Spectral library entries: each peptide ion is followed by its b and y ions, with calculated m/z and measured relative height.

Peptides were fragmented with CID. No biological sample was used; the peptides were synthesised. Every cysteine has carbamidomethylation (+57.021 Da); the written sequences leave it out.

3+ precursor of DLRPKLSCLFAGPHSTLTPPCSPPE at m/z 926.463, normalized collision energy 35
342.166 195 y3+
362.229 1 b6++
385.219 8 b3+
429.198 51 y4+
482.272 3 b4+
542.303 6 b9++
589.229 4 y5+
610.367 4 b5+
615.837 9 b10++
651.355 14 b11++
686.281 24 y6+
710.332 9 y13++
723.451 12 b6+
728.392 4 b13++
738.843 16 y14++
774.362 22 y15++
783.334 559 y7+
796.922 51 b14++
810.483 9 b7+
840.438 34 b15++
847.896 16 y16++
884.382 82 y8+
904.438 13 y17++
947.504 113 b17++
970.514 6 b8+
984.453 19 y18++
998.028 999 b18++
1027.969 7 y19++
1046.554 37 b19++
1083.598 6 b9+
1084.511 9 y20++
1095.080 13 b20++
1098.514 6 y10+
1148.559 5 y21++
1175.096 196 b21++
1185.546 9 y11+
1218.612 970 b22++
1230.666 7 b10+
1267.138 11 b23++
1301.703 8 b11+
1315.665 5 b24++
1322.604 3 y12+
1331.678 4 y24++
1358.725 6 b12+
1419.657 4 y13+
1476.679 8 y14+
1547.716 4 y15+
1592.837 1 b14+
1679.869 1 b15+
1694.784 1 y16+
1894.000 1 b17+
1995.048 3 b18+

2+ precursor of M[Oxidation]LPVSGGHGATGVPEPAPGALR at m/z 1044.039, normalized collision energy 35
358.180 6 b3+
416.262 10 y4+
457.248 93 b4+
513.314 126 y5+
532.298 10 y11++
541.258 9 b12++
544.280 19 b5+
582.822 16 y12++
584.352 14 y6+
601.301 16 b6+
618.341 6 y13++
639.319 15 b14++
658.323 15 b7+
681.404 357 y7+
715.381 37 y15++
743.892 22 y16++
752.367 7 b16++
772.402 34 y17++
795.382 76 b8+
810.447 27 y8+
815.918 65 y18++
836.412 9 b18++
852.403 36 b9+
865.453 19 y19++
900.441 5 b20++
907.500 999 y9+
913.979 738 y20++
923.440 84 b10+
970.521 65 y21++
1006.568 104 y10+
1024.488 56 b11+
1063.589 136 y11+
1081.510 38 b12+
1164.637 183 y12+
1180.578 514 b13+
1235.674 55 y13+
1277.631 17 b14+
1292.696 267 y14+
1406.673 214 b15+
1429.755 64 y15+
1486.776 55 y16+
1503.726 11 b16+
1543.798 100 y17+
1574.763 118 b17+
1630.830 79 y18+
1671.816 7 b18+
1728.837 3 b19+
1729.898 13 y19+
1799.875 2 b20+
1826.951 42 y20+
1912.959 20 b21+

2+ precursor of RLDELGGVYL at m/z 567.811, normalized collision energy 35
270.192 6 b2+
295.165 508 y2+
371.198 5 b7++
385.219 9 b3+
394.234 12 y3+
420.732 110 b8++
451.255 14 y4+
502.264 660 b9++
508.277 43 y5+
514.262 17 b4+
621.361 16 y6+
627.346 65 b5+
684.367 31 b6+
741.389 45 b7+
750.403 5 y7+
840.457 999 b8+
865.430 5 y8+
1003.521 158 b9+

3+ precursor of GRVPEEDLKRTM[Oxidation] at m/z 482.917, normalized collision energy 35
157.103 3 b3++
166.053 45 y1+
205.629 4 b4++
212.105 1 y3++
214.130 53 b2+
267.101 66 y2+
270.150 13 b5++
276.152 78 y4++
313.198 94 b3+
334.672 19 b6++
390.208 230 y6++
392.185 56 b7++
410.251 17 b4+
423.202 339 y3+
448.727 42 b8++
454.729 357 y7++
519.250 9 y8++
539.294 503 b5+
551.297 311 y4+
567.777 75 y9++
590.825 51 b10++
617.311 144 y10++
641.349 67 b11++
664.381 53 y5+
668.336 220 b6+
695.361 4 y11++
779.408 36 y6+
783.363 999 b7+
896.447 59 b8+
908.451 9 y7+
1024.542 1 b9+
1037.493 1 y8+
1134.546 1 y9+
1233.614 1 y10+

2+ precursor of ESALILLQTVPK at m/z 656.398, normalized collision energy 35
217.082 7 b2+
244.166 289 y2+
288.119 59 b3+
343.216 138 y6++
343.234 138 y3+
401.203 123 b4+
444.282 94 y4+
456.300 10 y8++
512.842 28 y9++
514.287 245 b5+
548.360 26 y10++
572.340 280 y5+
591.876 12 y11++
627.371 233 b6+
685.424 401 y6+
740.455 110 b7+
798.508 999 y7+
868.514 74 b8+
911.592 434 y8+
969.562 118 b9+
1024.677 198 y9+
1068.630 242 b10+
1095.714 16 y10+
1165.683 25 b11+
1182.746 1 y11+

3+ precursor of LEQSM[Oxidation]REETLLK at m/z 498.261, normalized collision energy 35
147.113 10 y1+
187.144 5 y3++
243.134 389 b2+
260.197 20 y2+
302.189 2 y5++
371.193 49 b3+
373.281 11 y3+
381.184 16 b6++
444.761 57 y7++
445.705 27 b7++
458.225 13 b4+
474.329 48 y4+
510.227 21 b8++
518.279 66 y8++
560.751 26 b9++
561.795 640 y9++
603.371 42 y5+
605.260 13 b5+
617.293 483 b10++
625.824 40 y10++
673.835 35 b11++
690.345 999 y11++
732.414 19 y6+
761.361 4 b6+
888.515 1 y7+
890.404 2 b7+
1019.446 1 b8+
1035.550 1 y8+
1120.494 4 b9+
1122.582 2 y9+
1233.578 5 b10+

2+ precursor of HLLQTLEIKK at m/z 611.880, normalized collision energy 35
251.150 413 b2+
275.208 84 y2+
297.174 2 b5++
364.234 63 b3+
366.237 5 y6++
388.292 123 y3+
418.237 8 b7++
430.266 6 y7++
486.808 17 y8++
492.293 61 b4+
517.334 90 y4+
538.827 71 b9++
543.350 149 y9++
593.341 204 b5+
630.419 47 y5+
706.425 76 b6+
731.466 121 y6+
835.467 308 b7+
859.525 202 y7+
948.551 391 b8+
972.609 999 y8+
1076.646 299 b9+
1085.693 134 y9+

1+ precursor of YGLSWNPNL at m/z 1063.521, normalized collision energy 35
334.176 18 b3+
343.198 347 y3+
421.208 51 b4+
457.241 511 y4+
607.287 65 b5+
643.320 115 y5+
721.330 999 b6+
730.352 107 y6+
818.383 103 b7+
843.436 131 y7+
900.457 30 y8+
932.426 333 b8+

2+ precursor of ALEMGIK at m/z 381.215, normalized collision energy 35
147.113 21 y1+
185.128 258 b2+
260.197 7 y2+
289.154 4 y5++
314.171 36 b3+
317.218 38 y3+
345.696 36 y6++
445.212 14 b4+
448.259 95 y4+
502.233 7 b5+
577.301 999 y5+
615.317 34 b6+
690.385 37 y6+

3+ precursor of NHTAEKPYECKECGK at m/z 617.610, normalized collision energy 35
204.134 11 y2+
247.107 3 y4++
252.109 293 b2+
311.155 4 y5++
341.169 5 b6++
353.157 42 b3+
364.165 120 y3+
389.696 11 b7++
391.170 106 y6++
424.194 9 b4+
471.227 69 b8++
493.208 60 y4+
535.749 49 b9++
537.223 27 y8++
553.237 63 b5+
649.797 119 y10++
679.812 16 b11++
681.331 16 b6+
714.318 74 y11++
744.333 27 b12++
749.837 393 y12++
781.333 40 y6+
800.361 999 y13++
824.348 28 b13++
852.859 7 b14++
910.376 35 y7+
1073.439 9 y8+
1170.492 53 y9+
1298.587 7 y10+

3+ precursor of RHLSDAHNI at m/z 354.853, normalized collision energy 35
132.102 61 y1+
147.587 19 b2++
192.106 5 y3++
204.129 155 b3++
246.145 331 y2+
247.645 453 b4++
285.138 19 y5++
294.167 630 b2+
305.159 272 b5++
328.654 89 y6++
340.677 438 b6++
383.204 29 y3+
385.196 215 y7++
407.251 98 b3+
409.207 409 b7++
454.241 233 y4+
466.228 999 b8++
569.268 315 y5+
609.310 68 b5+
656.300 318 y6+
680.347 183 b6+
769.384 6 y7+
817.406 11 b7+